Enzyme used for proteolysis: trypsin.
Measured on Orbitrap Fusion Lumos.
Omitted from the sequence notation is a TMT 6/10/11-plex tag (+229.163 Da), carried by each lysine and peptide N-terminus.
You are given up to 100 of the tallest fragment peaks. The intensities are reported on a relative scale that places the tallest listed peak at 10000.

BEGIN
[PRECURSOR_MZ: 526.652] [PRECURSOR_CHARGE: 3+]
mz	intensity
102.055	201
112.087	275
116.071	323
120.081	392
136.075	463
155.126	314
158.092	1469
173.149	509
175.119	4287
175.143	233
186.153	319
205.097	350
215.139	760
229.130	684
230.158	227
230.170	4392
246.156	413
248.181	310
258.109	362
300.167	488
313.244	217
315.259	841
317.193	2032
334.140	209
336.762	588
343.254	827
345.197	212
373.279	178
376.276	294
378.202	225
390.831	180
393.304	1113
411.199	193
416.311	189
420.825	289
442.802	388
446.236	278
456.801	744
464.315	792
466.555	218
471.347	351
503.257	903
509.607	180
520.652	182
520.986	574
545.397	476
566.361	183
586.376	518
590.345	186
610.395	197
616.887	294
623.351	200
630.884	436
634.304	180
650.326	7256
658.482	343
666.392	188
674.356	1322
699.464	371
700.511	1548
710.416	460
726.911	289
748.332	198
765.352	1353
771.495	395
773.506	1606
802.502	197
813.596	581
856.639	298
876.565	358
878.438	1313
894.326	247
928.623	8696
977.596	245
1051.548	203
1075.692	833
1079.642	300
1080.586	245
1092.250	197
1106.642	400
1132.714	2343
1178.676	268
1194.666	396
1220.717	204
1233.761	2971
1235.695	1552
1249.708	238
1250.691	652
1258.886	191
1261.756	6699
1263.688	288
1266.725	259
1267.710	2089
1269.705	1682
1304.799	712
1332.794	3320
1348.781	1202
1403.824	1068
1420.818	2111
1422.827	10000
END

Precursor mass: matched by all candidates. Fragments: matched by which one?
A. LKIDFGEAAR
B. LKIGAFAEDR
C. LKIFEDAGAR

Final answer: A, LKIDFGEAAR.

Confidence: 0.99
Peak labels: imm E (102.055), imm R-NH3 (112.087), imm F (120.081), y1-NH3 (158.092), y1 (175.119), int. FG (205.097), y2-NH3 (229.130), intact tag (230.170), y2 (246.156), int. GEA (258.109), y3-NH3 (300.167), a1 (315.259), y3 (317.193), int. FGE (334.140), b1 (343.254), y4 (446.236), int. KI (471.347), y5 (503.257), precursor-H2O(3+) (520.652), int. KID (586.376), y6 (650.326), b2 (700.511), y7-NH3 (748.332), y7 (765.352), b3 (813.596), y8 (878.438), b4 (928.623), b5 (1075.692), b6 (1132.714), a7 (1233.761), y9 (1235.695), b7 (1261.756), a8 (1304.799), b8 (1332.794), b9 (1403.824)